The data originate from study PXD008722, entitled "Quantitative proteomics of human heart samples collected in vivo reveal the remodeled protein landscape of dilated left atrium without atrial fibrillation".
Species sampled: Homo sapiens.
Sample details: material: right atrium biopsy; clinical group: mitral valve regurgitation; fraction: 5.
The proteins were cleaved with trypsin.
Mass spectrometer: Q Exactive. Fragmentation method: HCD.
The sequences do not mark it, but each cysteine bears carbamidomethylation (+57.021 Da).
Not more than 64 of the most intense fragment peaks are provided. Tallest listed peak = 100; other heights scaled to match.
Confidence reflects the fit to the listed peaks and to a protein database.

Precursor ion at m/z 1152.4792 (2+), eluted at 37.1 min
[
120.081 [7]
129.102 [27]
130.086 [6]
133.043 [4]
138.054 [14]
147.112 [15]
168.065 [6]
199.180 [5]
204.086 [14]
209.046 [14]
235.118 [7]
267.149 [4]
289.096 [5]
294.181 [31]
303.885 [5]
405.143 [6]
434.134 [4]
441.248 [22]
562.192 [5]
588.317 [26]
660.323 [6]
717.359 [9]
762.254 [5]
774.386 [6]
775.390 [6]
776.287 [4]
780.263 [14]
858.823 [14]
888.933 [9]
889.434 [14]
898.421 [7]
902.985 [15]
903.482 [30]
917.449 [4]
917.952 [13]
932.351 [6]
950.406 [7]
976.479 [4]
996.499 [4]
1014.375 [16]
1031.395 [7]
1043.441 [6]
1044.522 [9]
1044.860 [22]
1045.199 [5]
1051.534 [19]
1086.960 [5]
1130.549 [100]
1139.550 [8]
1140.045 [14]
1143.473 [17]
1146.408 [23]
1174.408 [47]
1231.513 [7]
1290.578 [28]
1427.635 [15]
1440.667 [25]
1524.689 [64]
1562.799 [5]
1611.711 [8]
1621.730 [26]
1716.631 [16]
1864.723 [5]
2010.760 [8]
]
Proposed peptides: {"MSGECQSPHCPGTSAEFFFK": 0.99}
Chemical formula: C99H142N26O32S3 | Monoisotopic mass: 2302.9446 Da | Error: -0.3 ppm | Bonds covered: 14 of 19 | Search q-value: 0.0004 | Observed mass: 2302.944 Da
Ion assignments: 120.081 = immonium F, 129.102 = y1-H2O, 130.086 = y1-NH3, 133.043 = immonium C(cam), 147.112 = y1, 235.118 = int(PH), 289.096 = int(CQ), 294.181 = y2, 405.143 = b4, 434.134 = int(SGEC), 441.248 = y3, 588.317 = y4, 717.359 = y5, 762.254 = b7-H2O, 780.263 = b7, 858.823 = b16 2+, 932.351 = b17 2+, 950.406 = y16 2+, 976.479 = y8, 1014.375 = b9, 1043.441 = y18 2+, 1086.960 = y19 2+, 1130.549 = y10, 1143.473 = prec-H2O 2+, 1146.408 = a10, 1174.408 = b10, 1290.578 = y11, 1427.635 = y12, 1524.689 = y13, 1611.711 = y14, 1716.631 = b16, 2010.760 = b18